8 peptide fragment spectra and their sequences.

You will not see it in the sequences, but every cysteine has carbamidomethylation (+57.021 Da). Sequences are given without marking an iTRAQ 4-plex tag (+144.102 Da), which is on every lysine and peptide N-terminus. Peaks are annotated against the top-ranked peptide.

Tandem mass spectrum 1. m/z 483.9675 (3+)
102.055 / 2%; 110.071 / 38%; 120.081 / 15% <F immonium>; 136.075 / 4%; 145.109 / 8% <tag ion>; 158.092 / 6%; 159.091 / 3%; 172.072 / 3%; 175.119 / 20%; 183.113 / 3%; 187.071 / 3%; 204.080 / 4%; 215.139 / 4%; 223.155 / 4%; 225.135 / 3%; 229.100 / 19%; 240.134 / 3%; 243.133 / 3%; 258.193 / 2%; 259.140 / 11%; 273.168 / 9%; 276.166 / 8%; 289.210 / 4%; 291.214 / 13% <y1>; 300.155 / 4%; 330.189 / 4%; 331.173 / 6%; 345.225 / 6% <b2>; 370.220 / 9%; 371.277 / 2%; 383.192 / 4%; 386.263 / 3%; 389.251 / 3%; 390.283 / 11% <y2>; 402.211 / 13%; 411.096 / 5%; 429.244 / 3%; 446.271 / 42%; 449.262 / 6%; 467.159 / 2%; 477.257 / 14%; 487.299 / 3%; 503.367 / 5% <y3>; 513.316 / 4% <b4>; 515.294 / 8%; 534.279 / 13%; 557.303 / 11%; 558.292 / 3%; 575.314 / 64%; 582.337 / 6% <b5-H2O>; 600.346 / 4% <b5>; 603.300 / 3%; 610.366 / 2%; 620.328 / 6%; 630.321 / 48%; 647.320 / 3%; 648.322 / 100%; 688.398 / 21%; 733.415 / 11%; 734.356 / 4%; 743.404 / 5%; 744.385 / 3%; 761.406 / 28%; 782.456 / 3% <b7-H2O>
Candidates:
1) SLPASLSFLVK, 0.90
Calculated mass: 1448.8846 Da
Share of listed intensity explained: 11%

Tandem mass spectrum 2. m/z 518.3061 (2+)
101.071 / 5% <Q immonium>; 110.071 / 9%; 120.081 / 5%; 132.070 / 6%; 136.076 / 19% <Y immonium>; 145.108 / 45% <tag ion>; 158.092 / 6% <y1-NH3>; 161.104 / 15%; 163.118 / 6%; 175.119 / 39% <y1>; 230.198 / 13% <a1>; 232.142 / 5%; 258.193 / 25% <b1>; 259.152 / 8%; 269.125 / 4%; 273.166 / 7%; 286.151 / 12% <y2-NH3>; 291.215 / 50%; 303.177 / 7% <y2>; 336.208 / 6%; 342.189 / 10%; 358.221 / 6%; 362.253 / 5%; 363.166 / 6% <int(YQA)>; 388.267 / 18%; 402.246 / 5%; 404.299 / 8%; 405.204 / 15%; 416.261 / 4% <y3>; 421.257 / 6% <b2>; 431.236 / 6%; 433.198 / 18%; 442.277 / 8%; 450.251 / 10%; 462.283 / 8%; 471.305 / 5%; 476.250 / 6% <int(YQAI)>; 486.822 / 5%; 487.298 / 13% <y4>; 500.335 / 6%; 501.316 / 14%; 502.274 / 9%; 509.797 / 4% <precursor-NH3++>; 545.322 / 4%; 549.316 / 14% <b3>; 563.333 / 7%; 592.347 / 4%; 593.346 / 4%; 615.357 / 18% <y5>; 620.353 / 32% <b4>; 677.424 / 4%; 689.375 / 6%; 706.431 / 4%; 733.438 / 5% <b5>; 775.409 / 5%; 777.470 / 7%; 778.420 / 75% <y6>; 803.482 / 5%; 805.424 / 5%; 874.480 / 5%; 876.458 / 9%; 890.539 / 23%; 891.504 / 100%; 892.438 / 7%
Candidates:
1) LYQAIQR, 0.99
Calculated mass: 1034.5995 Da
Share of listed intensity explained: 43%

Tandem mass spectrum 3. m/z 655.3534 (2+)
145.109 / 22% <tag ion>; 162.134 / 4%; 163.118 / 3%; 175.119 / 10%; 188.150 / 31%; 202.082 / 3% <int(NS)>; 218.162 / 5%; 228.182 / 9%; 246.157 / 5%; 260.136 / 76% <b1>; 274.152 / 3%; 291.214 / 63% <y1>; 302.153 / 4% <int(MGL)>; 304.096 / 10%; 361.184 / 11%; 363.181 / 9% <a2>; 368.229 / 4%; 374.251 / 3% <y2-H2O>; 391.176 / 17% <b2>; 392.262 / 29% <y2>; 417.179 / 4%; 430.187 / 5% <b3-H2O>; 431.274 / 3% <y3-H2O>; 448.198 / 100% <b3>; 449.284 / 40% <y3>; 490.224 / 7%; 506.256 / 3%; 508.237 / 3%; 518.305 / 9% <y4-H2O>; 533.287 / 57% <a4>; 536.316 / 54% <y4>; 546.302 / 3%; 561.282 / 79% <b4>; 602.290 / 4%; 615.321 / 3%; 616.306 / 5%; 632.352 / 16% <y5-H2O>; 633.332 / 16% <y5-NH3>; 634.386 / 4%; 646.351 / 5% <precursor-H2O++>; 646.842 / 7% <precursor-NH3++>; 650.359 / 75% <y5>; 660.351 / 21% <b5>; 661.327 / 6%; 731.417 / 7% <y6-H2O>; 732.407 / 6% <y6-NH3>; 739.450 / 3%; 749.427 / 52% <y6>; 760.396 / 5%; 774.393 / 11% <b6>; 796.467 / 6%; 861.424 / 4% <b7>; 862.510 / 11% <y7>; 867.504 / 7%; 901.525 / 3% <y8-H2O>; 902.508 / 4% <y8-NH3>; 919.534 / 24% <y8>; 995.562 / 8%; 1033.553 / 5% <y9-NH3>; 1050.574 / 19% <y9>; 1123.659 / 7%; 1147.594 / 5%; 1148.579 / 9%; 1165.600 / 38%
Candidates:
1) DMGLVNSGTK, 0.99
Calculated mass: 1308.6951 Da
Share of listed intensity explained: 79%

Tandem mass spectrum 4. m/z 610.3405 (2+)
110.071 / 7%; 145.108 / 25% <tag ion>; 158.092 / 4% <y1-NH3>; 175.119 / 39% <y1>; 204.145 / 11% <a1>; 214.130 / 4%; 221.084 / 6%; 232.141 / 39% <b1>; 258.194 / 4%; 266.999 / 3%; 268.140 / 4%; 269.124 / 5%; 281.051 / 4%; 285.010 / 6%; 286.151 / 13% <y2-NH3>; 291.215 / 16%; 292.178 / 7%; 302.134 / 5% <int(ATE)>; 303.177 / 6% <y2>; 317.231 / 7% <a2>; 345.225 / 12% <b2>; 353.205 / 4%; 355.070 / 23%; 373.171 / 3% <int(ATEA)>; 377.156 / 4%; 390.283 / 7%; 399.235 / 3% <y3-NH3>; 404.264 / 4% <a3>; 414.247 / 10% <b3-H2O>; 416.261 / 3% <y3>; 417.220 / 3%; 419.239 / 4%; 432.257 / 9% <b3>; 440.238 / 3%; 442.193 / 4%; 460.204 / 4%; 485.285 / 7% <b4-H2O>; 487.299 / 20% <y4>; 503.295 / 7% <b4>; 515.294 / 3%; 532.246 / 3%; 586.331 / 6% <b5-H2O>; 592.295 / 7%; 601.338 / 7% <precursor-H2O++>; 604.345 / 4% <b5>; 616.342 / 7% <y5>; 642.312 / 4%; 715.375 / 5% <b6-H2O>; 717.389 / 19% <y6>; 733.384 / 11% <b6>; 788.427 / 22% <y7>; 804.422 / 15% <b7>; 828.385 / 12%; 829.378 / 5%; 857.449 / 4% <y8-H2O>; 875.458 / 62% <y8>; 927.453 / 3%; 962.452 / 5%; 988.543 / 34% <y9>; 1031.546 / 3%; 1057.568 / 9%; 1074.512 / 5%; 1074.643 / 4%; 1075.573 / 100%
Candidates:
1) SISATEAIQR, 0.99
Calculated mass: 1218.6690 Da
Share of listed intensity explained: 60%

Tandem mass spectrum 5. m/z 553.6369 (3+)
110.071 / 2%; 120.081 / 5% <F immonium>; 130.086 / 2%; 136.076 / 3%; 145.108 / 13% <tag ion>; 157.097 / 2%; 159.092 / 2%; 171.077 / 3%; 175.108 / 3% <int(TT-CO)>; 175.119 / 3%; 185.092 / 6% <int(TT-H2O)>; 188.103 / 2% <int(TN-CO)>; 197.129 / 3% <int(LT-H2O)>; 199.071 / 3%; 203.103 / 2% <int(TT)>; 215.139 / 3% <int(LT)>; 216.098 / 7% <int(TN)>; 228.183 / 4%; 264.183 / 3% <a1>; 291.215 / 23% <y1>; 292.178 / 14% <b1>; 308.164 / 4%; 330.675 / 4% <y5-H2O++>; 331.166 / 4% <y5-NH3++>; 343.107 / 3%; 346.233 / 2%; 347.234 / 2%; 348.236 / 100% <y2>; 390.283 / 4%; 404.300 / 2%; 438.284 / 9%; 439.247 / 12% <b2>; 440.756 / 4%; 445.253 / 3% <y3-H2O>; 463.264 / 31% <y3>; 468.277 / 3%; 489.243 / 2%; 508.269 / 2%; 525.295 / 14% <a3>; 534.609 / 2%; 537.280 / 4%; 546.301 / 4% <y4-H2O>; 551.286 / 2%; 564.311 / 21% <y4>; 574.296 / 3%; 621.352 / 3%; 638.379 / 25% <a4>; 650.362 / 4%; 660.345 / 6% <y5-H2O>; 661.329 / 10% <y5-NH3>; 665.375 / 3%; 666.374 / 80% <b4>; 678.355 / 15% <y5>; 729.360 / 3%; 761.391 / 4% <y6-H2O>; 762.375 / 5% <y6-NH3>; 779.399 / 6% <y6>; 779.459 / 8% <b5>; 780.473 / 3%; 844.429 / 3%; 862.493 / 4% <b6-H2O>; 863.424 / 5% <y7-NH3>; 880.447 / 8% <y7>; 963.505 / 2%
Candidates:
1) FFNILTTNTDGK, 0.99
Calculated mass: 1657.8919 Da
Share of listed intensity explained: 83%

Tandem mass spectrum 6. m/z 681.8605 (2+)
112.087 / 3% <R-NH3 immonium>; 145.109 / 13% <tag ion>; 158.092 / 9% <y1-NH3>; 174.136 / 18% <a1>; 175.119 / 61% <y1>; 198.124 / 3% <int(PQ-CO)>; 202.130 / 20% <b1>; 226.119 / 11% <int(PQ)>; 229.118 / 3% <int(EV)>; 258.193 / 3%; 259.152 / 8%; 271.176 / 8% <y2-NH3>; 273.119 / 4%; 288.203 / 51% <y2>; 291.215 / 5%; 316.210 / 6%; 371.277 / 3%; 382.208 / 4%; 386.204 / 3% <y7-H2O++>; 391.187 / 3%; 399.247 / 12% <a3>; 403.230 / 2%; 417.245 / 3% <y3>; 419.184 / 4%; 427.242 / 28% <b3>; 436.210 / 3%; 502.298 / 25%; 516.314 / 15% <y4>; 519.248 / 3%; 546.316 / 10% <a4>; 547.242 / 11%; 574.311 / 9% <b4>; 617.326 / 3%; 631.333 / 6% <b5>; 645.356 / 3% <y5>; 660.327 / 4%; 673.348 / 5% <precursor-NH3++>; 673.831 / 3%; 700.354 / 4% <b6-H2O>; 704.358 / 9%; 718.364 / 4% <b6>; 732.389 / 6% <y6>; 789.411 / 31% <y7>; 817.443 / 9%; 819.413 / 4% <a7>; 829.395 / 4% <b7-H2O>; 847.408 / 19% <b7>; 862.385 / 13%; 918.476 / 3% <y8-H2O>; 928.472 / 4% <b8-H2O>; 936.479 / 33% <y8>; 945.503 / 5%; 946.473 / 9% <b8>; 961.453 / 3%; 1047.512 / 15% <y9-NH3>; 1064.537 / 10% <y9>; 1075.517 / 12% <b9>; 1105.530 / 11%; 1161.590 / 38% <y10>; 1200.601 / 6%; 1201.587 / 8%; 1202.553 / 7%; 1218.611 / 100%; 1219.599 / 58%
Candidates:
1) GPQFGSEVELR, 0.99
Calculated mass: 1361.7061 Da
Share of listed intensity explained: 60%

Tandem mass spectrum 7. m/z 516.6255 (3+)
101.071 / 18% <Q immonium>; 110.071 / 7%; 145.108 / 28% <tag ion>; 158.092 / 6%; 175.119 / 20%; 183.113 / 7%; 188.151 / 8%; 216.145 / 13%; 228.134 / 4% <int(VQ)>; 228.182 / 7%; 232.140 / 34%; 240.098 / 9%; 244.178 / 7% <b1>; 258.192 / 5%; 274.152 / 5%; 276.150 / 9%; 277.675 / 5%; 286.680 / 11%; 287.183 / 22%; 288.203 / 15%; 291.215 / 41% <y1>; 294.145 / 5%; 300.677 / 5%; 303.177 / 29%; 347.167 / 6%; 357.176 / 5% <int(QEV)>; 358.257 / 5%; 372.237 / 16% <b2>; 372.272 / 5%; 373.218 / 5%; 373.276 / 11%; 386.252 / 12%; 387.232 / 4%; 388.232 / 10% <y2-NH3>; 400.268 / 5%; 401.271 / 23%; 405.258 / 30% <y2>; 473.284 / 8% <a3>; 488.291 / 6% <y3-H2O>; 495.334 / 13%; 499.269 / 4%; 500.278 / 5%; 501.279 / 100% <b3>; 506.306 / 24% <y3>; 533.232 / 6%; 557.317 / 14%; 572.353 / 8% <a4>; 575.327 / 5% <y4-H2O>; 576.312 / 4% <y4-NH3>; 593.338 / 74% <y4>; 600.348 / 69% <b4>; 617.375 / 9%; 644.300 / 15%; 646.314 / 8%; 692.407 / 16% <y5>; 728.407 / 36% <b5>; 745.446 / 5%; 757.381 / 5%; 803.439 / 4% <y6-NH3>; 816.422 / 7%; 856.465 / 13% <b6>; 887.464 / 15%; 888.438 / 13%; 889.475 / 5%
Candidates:
1) VQEVQQVSTNK, 0.99
Calculated mass: 1546.8559 Da
Share of listed intensity explained: 55%

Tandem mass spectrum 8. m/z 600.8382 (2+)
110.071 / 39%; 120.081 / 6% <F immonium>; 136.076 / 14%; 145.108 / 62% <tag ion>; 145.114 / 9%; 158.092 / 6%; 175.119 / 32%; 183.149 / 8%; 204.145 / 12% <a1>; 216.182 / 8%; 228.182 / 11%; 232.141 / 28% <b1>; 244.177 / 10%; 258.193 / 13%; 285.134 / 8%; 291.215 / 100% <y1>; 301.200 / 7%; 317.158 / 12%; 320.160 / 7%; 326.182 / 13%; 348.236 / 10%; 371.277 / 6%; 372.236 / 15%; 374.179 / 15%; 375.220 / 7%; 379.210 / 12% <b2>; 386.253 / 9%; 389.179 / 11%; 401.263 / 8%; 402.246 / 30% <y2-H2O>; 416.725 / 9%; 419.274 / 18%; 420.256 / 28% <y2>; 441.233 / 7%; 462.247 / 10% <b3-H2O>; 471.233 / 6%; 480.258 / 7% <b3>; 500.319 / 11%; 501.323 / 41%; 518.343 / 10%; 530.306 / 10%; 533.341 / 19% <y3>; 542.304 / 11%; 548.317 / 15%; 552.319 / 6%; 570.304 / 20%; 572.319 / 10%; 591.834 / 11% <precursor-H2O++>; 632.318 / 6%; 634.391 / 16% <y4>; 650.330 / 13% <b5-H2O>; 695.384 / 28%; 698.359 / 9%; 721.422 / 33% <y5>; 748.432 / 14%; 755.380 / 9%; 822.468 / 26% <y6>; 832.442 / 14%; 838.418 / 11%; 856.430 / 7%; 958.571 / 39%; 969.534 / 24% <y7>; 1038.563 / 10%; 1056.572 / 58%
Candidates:
1) SFTSTLEK, 0.99
Calculated mass: 1199.6641 Da
Share of listed intensity explained: 40%

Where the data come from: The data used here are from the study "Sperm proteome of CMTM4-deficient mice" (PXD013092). The sample analysed here came from Mus musculus. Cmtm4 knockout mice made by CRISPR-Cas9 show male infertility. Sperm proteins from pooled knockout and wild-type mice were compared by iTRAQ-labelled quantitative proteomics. Cleaved with trypsin. Data were collected on Q Exactive.